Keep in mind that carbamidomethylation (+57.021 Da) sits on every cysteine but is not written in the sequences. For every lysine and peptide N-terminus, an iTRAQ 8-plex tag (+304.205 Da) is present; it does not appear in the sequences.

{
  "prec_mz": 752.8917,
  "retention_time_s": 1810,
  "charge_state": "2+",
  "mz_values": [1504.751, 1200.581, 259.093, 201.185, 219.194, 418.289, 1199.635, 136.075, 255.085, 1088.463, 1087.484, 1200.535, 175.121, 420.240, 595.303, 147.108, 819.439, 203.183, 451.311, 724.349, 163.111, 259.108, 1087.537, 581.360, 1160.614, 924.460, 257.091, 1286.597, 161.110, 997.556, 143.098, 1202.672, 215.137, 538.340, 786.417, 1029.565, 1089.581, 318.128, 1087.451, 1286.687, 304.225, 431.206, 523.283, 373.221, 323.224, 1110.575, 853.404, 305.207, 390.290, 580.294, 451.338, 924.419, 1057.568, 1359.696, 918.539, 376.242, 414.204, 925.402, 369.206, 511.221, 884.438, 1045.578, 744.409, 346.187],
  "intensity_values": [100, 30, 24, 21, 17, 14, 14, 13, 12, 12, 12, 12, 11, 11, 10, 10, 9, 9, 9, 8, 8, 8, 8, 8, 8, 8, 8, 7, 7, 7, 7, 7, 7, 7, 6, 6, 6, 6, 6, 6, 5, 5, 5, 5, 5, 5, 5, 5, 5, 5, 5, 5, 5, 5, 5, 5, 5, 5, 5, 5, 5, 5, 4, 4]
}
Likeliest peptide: LYAEEFLCR (98%)
Modifications: only the fixed ones; Elemental formula: C61[13C]7H105N16[15N]O19S; Calculated monoisotopic mass: 1503.7699 Da; Error: -0.7 ppm; Intensity explained: 17%; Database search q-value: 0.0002; Protein: Uncharacterized protein (Ahy_B03g061813, A0A444ZS67); Observed mass: 1503.769 Da; Order taken from the database: L7-C8
Assigned peaks: 136.075 is immonium Y, 175.121 is y(1)+, 318.128 is y(2)-NH3+, 418.289 is b(1)+, 431.206 is y(3)-NH3+, 581.360 is b(2)+, 595.303 is y(4)+, 724.349 is y(5)+, 853.404 is y(6)+, 924.419 is y(7)+, 1057.568 is b(6)+, 1087.484 is y(8)+

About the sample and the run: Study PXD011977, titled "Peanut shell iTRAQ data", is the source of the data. The sample derives from Arachis hypogaea. Conditions of this sample: run type: fraction series; material: shell; extract: high-pH reversed-phase peptide fraction; itraq channels: mixed treatment conditions. Cleavage enzyme: trypsin. Instrument | TripleTOF 5600.